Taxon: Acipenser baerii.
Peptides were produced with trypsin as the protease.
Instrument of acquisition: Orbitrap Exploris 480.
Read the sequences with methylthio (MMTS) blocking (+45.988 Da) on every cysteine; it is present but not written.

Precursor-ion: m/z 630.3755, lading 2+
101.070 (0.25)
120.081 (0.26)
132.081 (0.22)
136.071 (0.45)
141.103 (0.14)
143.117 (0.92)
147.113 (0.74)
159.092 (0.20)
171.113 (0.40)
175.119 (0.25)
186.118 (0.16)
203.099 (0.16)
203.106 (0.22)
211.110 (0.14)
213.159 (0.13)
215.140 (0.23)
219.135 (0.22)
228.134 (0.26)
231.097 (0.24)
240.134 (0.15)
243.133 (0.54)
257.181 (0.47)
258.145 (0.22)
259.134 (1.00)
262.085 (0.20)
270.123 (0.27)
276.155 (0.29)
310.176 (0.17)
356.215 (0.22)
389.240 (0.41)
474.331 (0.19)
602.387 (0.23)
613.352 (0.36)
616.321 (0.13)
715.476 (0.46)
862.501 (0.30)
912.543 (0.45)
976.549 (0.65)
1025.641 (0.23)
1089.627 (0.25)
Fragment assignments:
101.070 imm(Q)
143.117 a(2)
147.113 y(1)
171.113 b(2)
474.331 y(4)
602.387 y(5)
715.476 y(6)
862.501 y(7)
976.549 y(8)
1025.641 y(9)-CH4SO
1089.627 y(9)
Best candidate: GILNM(ox)LQLTIK [almost certain]
Molecular formula: C56H102N14O16S
Calculated monoisotopic mass: 1258.7319 Da
Error: +3.6 ppm
Explained intensity: 36%
Cleavages seen: 7 of 10
Neutral mass: 1258.736 Da